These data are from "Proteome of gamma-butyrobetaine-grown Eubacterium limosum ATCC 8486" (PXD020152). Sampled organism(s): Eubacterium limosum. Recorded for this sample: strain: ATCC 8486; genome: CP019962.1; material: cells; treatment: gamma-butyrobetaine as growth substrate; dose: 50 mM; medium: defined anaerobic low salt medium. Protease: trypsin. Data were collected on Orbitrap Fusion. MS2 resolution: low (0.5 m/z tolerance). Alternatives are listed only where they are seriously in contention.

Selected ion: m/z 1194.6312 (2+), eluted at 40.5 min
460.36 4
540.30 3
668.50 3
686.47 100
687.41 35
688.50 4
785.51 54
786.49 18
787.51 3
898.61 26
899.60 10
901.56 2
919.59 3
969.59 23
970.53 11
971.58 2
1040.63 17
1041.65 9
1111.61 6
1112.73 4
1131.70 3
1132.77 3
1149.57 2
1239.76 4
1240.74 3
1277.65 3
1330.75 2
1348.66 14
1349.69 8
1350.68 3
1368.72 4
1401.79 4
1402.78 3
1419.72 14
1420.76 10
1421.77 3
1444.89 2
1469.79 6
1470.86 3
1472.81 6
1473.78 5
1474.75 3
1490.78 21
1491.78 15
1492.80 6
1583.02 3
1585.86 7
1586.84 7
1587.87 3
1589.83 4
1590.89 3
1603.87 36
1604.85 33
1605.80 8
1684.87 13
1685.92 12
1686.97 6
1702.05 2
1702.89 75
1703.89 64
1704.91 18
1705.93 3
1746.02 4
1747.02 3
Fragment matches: 460.36 = y4; 686.47 = y6 +PE; 785.51 = y7 +V; 898.61 = y8 +L; 969.59 = y9 +A; 1040.63 = y10 +A; 1111.61 = y11 +A; 1239.76 = y12 +Q; 1368.72 = y13 +E; 1469.79 = y14 +T; 1583.02 = y15 +I; 1746.02 = y16 +Y; 919.59 = b8; 1149.57 = b10 +TE; 1277.65 = b11 +Q; 1348.66 = b12 +A; 1419.72 = b13 +A; 1490.78 = b14 +A; 1603.87 = b15 +L; 1702.89 = b16 +V; 901.56 = b8-H2O; 1131.70 = b10-H2O; 1330.75 = b12-H2O; 1401.79 = b13-H2O; 1472.81 = b14-H2O; 1585.86 = b15-H2O; 1684.87 = b16-H2O; 687.41 = y6 13C; 786.49 = y7 13C; 899.60 = y8 13C; 970.53 = y9 13C; 1041.65 = y10 13C; 1112.73 = y11 13C; 1240.74 = y12 13C; 1349.69 = b12 13C; 1420.76 = b13 13C; 1470.86 = y14 13C; 1491.78 = b14 13C; 1604.85 = b15 13C; 1703.89 = b16 13C; 1747.02 = y16 13C
What it could be:
1. EETAVIYITEQAAALVPEAIEK, 99%
PTMs: none
Formula: C107H174N24O37
Monoisotopic mass: 2387.2472 Da
Error: +0.3 ppm
Share of listed intensity explained: 86%
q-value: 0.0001
Protein: V-type ATP synthase subunit F (B2M23_17665, A0AAC9QXC4)
Residues: 45-66
Organism: Eubacterium limosum
Order taken from the database: E1-I6, P17-E18, A19-K22